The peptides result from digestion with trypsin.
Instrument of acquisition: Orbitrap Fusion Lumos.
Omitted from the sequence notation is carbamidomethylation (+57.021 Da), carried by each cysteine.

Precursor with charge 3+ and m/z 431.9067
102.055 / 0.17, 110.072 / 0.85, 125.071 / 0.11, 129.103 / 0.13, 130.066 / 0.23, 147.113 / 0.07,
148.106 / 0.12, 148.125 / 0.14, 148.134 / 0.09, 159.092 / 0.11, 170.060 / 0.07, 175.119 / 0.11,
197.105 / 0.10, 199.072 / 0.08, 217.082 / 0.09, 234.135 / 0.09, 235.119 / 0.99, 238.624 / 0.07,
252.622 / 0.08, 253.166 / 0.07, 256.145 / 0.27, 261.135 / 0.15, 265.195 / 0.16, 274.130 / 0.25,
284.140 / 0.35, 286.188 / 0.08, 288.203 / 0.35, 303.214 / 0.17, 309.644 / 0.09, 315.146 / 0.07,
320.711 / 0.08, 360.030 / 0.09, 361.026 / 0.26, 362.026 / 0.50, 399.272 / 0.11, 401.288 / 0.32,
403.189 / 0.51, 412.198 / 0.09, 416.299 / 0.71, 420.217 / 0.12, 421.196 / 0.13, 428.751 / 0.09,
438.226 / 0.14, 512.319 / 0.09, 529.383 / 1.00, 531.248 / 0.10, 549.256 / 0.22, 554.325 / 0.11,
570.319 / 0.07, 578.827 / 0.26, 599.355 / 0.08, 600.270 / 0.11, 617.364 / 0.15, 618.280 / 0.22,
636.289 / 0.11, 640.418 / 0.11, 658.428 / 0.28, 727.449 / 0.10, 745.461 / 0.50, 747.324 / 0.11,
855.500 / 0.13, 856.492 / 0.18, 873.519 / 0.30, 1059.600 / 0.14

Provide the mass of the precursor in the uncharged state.
Neutral mass = 3 × (m/z − 1.00728) = 1292.698 Da.

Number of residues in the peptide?
10 residues.

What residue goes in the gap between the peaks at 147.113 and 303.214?
The distance between the peaks is 156.101, which fits the residue mass of arginine (R), 156.101.

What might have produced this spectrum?
HPWQSELLRK
Match probability: 0.99

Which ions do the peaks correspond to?
102.055 is immonium E, 110.072 is immonium H, 129.103 is y(1)-H2O, 147.113 is y(1), 159.092 is immonium W, 199.072 is SE-H2O internal, 217.082 is SE internal, 235.119 is b(2), 256.145 is PW-CO internal, 265.195 is y(4)²⁺, 284.140 is PW internal, 286.188 is y(2)-NH3, 303.214 is y(2), 309.644 is b(5)-H2O²⁺, 315.146 is WQ internal, 320.711 is y(5)-H2O²⁺, 399.272 is y(3)-NH3, 403.189 is b(3)-H2O, 412.198 is PWQ internal, 416.299 is y(3), 421.196 is b(3), 428.751 is y(7)-NH3²⁺, 512.319 is ELLR internal, 529.383 is y(4), 531.248 is b(4)-H2O, 549.256 is b(4), 570.319 is y(9)-NH3²⁺, 578.827 is y(9)²⁺, 618.280 is b(5)-H2O, 636.289 is b(5), 640.418 is y(5)-H2O, 658.428 is y(5), 727.449 is y(6)-H2O, 745.461 is y(6), 747.324 is b(6)-H2O, 855.500 is y(7)-H2O, 856.492 is y(7)-NH3, 873.519 is y(7), 1059.600 is y(8)

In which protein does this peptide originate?
BTB/POZ domain-containing protein KCTD16 (KCTD16, Q68DU8), residues 416 to 425.

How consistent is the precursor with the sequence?
Referenced to the computed m/z of 431.9069, the error is -0.5 ppm.

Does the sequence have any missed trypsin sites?
The peptide has 1, after R9.